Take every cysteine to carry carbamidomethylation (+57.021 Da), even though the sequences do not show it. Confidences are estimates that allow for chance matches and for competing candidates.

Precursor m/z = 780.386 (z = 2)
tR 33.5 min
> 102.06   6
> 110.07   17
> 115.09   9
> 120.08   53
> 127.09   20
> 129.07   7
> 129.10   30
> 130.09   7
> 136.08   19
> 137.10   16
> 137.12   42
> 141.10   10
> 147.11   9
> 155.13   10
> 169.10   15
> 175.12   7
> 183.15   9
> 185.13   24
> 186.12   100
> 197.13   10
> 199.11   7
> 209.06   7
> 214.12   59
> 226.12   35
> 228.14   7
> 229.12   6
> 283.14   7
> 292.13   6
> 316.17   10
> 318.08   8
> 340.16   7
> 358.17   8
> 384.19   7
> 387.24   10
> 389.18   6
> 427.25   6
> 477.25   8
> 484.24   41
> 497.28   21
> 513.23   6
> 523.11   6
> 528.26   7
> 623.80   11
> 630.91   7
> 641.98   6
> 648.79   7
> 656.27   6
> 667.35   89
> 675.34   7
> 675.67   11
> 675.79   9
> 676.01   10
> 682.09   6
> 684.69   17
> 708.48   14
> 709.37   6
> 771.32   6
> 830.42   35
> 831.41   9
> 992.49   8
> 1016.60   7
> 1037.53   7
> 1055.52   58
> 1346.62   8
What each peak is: 155.13 (y1), 667.35 (y6), 830.42 (y7), 1055.52 (y9), 528.26 (y9 2+), 214.12 (b2), 358.17 (b4), 137.12 (y1-H2O), 283.14 (b3-H2O), 340.16 (b4-H2O), 186.12 (a2), 199.11 (PT internal), 226.12 (PQ internal), 292.13 (QY internal), 384.19 (PTGQ internal), 389.18 (PQY internal), 513.23 (PTGQE internal), 102.06 (Imm-E), 120.08 (Imm-F), 136.08 (Imm-Y)
Proposed sequence: NVSGFPQYPTGQEK[Label:13C(6)15N(2)] (70%)

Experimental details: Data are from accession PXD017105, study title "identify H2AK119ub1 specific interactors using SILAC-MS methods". Organism(s): Homo sapiens. Sample conditions: strain: HEK293T; material: nuclear extract pull-down; extract: mononucleosome pull-down, in-gel digest; bait: H2AK119ub1 mononucleosome and unmodified H2A mononucleosome mixed. Proteolysis was carried out with trypsin. Peptides were fragmented with HCD and the spectra were recorded on Q Exactive.